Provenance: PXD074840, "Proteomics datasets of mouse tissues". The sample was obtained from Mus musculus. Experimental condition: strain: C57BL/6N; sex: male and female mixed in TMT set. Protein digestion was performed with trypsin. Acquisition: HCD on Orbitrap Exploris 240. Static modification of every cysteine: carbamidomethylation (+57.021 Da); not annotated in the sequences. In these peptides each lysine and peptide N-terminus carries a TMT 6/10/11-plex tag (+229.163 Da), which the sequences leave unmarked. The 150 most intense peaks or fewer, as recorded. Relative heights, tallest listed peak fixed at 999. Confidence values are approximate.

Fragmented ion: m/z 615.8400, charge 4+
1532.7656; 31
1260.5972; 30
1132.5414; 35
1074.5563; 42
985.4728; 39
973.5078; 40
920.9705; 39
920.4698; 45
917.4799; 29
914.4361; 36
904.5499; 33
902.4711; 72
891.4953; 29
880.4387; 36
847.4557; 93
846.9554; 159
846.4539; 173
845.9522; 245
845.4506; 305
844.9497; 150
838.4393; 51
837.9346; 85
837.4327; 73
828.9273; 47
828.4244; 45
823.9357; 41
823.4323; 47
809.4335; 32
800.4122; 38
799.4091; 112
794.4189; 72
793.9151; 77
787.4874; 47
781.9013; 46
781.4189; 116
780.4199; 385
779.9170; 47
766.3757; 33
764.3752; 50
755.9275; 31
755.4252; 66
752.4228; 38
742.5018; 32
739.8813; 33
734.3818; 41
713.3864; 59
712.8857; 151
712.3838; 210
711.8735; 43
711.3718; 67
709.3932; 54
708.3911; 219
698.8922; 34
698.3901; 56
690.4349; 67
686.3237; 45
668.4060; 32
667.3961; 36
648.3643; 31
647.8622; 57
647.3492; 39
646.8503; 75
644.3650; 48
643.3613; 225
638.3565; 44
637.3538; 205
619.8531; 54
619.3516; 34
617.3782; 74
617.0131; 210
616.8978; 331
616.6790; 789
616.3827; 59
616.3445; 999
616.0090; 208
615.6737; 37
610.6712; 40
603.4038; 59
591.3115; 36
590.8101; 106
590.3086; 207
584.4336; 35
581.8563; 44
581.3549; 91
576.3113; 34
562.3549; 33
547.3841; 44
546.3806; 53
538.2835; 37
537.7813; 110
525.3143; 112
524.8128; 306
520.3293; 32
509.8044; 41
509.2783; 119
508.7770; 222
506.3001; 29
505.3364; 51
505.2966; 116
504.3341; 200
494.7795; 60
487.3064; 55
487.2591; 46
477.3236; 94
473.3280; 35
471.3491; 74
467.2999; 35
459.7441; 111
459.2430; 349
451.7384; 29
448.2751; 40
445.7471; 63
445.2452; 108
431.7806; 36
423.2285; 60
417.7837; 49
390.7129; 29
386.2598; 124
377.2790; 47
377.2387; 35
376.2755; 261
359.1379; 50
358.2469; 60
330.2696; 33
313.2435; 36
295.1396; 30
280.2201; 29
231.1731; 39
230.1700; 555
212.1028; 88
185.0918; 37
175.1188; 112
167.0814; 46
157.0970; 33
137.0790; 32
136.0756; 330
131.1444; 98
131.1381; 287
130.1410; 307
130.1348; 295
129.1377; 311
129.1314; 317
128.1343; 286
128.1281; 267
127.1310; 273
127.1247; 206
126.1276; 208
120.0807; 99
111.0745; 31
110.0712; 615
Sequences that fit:
1) FAGPYDKGEYSPSVQK - 99%
Modifications: only the fixed ones
Monoisotopic mass: 2459.3305 Da
Intensity explained: 36%
Bonds covered: 13 of 15
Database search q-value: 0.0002
Taxon: Mus musculus
Order not shown by the fragments: P4-D6
Marked peaks: {"376.2755": "y(1)", "504.3341": "y(2)", "603.4038": "y(3)", "690.4349": "y(4)", "787.4874": "y(5)", "377.2387": "b(1)", "448.2751": "b(2)", "505.2966": "b(3)", "880.4387": "b(6)", "619.3516": "b(7)++", "647.8622": "b(8)++", "712.3838": "b(9)++", "793.9151": "b(10)++", "837.4327": "b(11)++", "487.3064": "y(2)-NH3", "828.4244": "b(11)-H2O++", "920.4698": "b(13)-H2O++", "120.0807": "immonium F", "136.0756": "immonium Y", "230.1700": "cleaved tag", "126.1276": "reporter", "127.1247": "reporter", "127.1310": "reporter", "128.1281": "reporter", "128.1343": "reporter", "129.1314": "reporter", "129.1377": "reporter", "130.1348": "reporter", "130.1410": "reporter", "131.1381": "reporter", "131.1444": "reporter", "137.0790": "immonium Y isotope", "231.1731": "cleaved tag isotope", "377.2790": "y(1) isotope", "505.3364": "y(2) isotope", "506.3001": "b(3) isotope", "648.3643": "b(8)++ isotope", "712.8857": "b(9)++ isotope", "713.3864": "b(9)++ 2nd isotope", "794.4189": "b(10)++ isotope", "828.9273": "b(11)-H2O++ isotope", "837.9346": "b(11)++ isotope", "838.4393": "b(11)++ 2nd isotope", "920.9705": "b(13)-H2O++ isotope"}
Further peaks fit a co-eluting peptide: ALNDHHVYLEGTLLKPNM(ox)VTAGHACTK, charge 6, m/z 616.50; its peaks: y(2) 477.3236, y(3) 637.3538, b(4) 643.3613, y(4) 708.3911, b(5) 780.4199, y(5) 845.4506, y(6) 902.4711, b(6) 917.4799, y(7) 973.5078, y(8) 1074.5563